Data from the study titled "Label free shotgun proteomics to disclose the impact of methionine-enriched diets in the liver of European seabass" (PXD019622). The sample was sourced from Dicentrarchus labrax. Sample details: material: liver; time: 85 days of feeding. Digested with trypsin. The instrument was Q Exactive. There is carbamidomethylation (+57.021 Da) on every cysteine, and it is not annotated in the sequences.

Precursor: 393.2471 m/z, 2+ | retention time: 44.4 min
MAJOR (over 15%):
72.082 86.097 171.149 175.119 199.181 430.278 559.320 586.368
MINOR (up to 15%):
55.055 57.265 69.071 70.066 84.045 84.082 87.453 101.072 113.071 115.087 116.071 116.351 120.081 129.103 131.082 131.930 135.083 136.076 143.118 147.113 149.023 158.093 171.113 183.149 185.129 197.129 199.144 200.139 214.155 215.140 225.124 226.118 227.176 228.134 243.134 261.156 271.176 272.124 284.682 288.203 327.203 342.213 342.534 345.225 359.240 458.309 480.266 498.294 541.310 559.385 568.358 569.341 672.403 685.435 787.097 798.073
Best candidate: ILEAALR
Confidence in the match: 98%
PTMs: none; Theoretical neutral mass: 784.4807 Da; Error: -1.3 ppm; Intensity explained: 51%
Ion assignments:
- immonium E-H2O, 84.05
- immonium L/I, 86.10
- y1-NH3, 158.09
- y1, 175.12
- int. AL, 185.13
- a2, 199.18
- int. LE-CO, 215.14
- int. LE-H2O, 225.12
- b2, 227.18
- int. LE, 243.13
- y2-NH3, 271.18
- int. EAA, 272.12
- y2, 288.20
- y3-NH3, 342.21
- y3, 359.24
- y4, 430.28
- b5, 498.29
- y5-H2O, 541.31
- y5, 559.32
- y6, 672.40